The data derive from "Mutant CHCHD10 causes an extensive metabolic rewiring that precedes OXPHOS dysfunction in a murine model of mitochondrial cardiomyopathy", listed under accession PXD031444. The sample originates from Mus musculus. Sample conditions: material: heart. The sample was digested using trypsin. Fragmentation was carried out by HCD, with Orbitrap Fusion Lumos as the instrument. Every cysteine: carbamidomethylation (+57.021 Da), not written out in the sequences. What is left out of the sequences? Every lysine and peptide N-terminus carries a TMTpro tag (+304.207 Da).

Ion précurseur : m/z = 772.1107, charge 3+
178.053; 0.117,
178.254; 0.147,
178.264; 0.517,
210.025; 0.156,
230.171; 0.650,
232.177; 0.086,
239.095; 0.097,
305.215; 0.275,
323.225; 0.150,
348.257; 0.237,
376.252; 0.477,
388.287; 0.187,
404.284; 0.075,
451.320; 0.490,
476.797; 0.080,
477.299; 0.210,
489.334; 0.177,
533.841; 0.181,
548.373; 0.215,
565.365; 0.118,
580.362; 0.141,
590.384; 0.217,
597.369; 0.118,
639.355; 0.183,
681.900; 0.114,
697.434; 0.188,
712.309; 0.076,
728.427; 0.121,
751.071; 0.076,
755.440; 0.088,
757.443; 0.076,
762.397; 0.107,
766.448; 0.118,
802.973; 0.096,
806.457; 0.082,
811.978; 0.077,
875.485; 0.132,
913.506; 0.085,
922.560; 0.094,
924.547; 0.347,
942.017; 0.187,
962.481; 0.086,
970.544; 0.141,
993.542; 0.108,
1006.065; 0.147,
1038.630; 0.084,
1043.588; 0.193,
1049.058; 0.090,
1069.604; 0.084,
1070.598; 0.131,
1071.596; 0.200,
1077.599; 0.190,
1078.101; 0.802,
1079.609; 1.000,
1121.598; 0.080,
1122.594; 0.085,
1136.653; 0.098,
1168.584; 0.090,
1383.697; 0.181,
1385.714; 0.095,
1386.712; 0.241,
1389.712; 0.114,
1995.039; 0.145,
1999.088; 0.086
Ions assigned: 451.320: y1 +K, 565.365: y2 +N, 728.427: y3 +Y, 924.547: y5 +PV, 597.369: y7^2 +RL, 913.506: y13^2, 376.252: b1 +A, 489.334: b2 +L, 806.457: b5 +STE, 1121.598: b8 +SVE, 639.355: b9^2 +R, 875.485: b13^2, 348.257: a1, 548.373: a3, 305.215: cleaved tag, 1122.594: b8 isotope
Interpretation: ALSTESVERLPVYNK - 0.90
PTMs: only the fixed ones
Elemental formula: C91[13C]14H174N22[15N]4O31
Calculated monoisotopic mass: 2313.3189 Da
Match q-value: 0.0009
Organism: Mus musculus
Observed mass: 2313.310 Da
Order taken from the database: S3-E5, S6-E8, P11-V12